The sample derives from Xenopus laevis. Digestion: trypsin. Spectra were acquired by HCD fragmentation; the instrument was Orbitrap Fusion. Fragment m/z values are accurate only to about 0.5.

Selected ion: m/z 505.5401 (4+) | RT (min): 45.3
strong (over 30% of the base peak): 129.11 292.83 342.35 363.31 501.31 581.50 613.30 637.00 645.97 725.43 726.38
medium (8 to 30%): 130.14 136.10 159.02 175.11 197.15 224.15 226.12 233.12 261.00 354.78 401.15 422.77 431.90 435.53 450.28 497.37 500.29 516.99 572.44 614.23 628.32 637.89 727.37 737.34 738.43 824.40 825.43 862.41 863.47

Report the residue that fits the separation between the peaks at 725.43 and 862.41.
Subtraction gives 136.98, which matches the residue mass of histidine (H) (137.06).

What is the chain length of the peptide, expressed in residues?
Residue count: 17.

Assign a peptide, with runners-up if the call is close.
{"QLKPYVEEGLHPQVIIR": 0.99}

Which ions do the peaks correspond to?
Y immonium = 136.10; y1 = 175.11; b2-H2O = 224.15; y6^2 = 363.31; y3 = 401.15; y7^2 = 431.90; b4-NH3 = 450.28; y4 = 500.29; p-H2O^4 = 501.31; y9^2 = 516.99; y10^2 = 581.50; b5-NH3 = 613.30; b5-NH3 iso1 = 614.23; y5 = 628.32; y11-H2O^2 = 637.00; y11^2 = 645.97; y6 = 725.43; y6 iso1 = 726.38; y14^2 = 825.43; y7 = 862.41; y7 iso1 = 863.47

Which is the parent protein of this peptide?
T-complex protein 1 subunit eta (LOC495278, Q7ZYP8), residues 125 to 141 (shared; other genes: 1).

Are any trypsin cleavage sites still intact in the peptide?
No site was missed.

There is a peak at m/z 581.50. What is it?
The peak at m/z 581.50 is assigned to y10^2, which represents the last 10 residues (EGLHPQVIIR), charge 2+.